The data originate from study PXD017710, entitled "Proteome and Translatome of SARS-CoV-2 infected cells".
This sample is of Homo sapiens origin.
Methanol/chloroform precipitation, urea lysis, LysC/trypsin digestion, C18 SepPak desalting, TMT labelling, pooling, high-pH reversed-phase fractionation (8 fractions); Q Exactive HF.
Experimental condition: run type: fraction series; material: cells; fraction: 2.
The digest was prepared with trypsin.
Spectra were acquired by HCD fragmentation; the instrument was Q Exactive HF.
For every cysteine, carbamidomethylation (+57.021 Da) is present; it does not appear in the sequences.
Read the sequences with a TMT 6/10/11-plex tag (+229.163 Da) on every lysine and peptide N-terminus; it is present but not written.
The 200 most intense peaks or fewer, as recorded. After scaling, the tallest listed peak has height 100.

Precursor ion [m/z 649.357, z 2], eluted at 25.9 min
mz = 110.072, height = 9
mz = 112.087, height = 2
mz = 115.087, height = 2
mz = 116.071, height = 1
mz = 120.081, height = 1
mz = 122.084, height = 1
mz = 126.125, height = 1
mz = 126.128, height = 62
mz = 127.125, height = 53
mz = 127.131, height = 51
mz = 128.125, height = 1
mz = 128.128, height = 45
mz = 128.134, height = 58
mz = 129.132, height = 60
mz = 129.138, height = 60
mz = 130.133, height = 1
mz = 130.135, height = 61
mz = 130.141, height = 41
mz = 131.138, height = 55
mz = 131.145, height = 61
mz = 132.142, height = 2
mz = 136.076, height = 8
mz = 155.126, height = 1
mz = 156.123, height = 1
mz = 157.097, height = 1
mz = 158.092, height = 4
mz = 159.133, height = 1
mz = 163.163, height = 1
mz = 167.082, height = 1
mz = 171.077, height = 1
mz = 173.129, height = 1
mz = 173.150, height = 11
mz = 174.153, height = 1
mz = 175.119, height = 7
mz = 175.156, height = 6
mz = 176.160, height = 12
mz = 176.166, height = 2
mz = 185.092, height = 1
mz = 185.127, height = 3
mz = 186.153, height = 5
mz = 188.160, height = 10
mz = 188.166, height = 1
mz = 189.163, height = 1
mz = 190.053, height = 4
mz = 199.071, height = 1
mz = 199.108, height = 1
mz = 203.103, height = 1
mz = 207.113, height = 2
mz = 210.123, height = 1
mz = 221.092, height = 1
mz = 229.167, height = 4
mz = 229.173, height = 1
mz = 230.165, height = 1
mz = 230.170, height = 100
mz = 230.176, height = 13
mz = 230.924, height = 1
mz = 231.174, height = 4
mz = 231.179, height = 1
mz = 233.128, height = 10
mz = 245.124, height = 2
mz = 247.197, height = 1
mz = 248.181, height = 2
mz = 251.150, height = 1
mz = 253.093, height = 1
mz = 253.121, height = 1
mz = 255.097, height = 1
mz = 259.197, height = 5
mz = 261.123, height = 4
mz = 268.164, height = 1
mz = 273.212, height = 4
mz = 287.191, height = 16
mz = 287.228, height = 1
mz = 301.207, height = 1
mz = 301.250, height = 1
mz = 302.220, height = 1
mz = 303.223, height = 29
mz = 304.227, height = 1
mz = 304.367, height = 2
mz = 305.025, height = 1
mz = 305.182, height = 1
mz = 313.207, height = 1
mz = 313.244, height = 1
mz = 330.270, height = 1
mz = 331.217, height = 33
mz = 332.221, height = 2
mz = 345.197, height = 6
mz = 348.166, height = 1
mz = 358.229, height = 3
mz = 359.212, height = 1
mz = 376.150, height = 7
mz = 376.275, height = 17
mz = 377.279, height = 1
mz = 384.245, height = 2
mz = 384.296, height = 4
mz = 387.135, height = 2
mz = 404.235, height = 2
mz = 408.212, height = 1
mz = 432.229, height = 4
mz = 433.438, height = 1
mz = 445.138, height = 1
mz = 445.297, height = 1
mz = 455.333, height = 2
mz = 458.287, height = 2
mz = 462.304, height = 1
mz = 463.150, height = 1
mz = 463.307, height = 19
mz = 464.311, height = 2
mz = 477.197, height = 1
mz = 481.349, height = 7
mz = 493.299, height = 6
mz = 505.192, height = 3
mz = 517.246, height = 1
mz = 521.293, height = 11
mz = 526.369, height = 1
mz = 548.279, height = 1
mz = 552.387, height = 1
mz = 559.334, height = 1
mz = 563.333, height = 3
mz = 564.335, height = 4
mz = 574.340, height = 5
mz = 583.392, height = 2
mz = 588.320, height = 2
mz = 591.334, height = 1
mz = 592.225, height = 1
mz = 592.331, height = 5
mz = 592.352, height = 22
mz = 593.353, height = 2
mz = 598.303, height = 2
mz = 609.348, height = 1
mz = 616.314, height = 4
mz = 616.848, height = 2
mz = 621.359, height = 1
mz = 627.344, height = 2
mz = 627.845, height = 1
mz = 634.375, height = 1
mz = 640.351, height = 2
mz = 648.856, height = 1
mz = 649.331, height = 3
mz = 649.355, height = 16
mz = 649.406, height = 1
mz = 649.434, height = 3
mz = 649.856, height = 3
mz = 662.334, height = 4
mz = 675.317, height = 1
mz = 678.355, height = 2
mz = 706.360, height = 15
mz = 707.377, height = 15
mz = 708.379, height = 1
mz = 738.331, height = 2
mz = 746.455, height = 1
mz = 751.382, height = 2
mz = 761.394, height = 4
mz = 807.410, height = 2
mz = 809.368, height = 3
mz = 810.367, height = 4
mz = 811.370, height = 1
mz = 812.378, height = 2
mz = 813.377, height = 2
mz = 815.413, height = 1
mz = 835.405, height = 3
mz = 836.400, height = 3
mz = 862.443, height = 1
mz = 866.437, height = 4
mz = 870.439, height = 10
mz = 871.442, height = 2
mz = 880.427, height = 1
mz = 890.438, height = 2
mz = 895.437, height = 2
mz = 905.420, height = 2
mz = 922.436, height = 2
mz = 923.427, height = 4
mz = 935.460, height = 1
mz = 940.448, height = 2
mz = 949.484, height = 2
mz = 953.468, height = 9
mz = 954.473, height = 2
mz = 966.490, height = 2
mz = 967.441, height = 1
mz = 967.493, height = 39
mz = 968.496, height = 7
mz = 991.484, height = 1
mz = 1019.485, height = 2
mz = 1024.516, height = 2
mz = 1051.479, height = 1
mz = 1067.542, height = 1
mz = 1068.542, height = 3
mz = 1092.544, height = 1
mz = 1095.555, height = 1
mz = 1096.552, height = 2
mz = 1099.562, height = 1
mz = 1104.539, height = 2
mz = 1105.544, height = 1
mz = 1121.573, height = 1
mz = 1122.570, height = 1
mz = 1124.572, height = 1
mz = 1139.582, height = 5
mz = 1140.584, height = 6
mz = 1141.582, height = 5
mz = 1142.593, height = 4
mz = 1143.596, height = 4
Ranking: {"TPYDESK": "99%"}
Modified residues: only the fixed ones; Calculated mass: 1296.6967 Da; Explained intensity: 72%; Bond coverage: 6 of 6; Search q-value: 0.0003; Species: Homo sapiens; Residues the ladder does not order: none
Assignments: 126.125 -> reporter, 126.128 -> reporter, 127.125 -> reporter, 127.131 -> reporter, 128.125 -> reporter, 128.128 -> reporter, 128.134 -> reporter, 129.132 -> reporter, 129.138 -> reporter, 130.133 -> reporter, 130.135 -> reporter, 130.141 -> reporter, 131.138 -> reporter, 131.145 -> reporter, 132.142 -> reporter M+1, 136.076 -> Imm-Y, 230.170 -> whole tag, 231.174 -> whole tag M+1, 303.223 -> a1+, 304.227 -> a1+ M+1, 331.217 -> b1+, 332.221 -> b1+ M+1, 376.150 -> internal PYD, 376.275 -> y1+, 377.279 -> y1+ M+1, 445.297 -> y2-H2O+, 463.307 -> y2+, 464.311 -> y2+ M+1, 505.192 -> internal PYDE, 563.333 -> a3+, 574.340 -> y3-H2O+, 591.334 -> b3+, 592.225 -> internal PYDES, 592.352 -> y3+, 593.353 -> y3+ M+1, 640.351 -> prec-H2O++, 649.355 -> prec++, 649.856 -> prec++ M+1, 706.360 -> b4+, 707.377 -> y4+, 708.379 -> y4+ M+1, 807.410 -> a5+, 835.405 -> b5+, 870.439 -> y5+, 871.442 -> y5+ M+1, 922.436 -> b6+, 949.484 -> y6-H2O+, 967.493 -> y6+, 968.496 -> y6+ M+1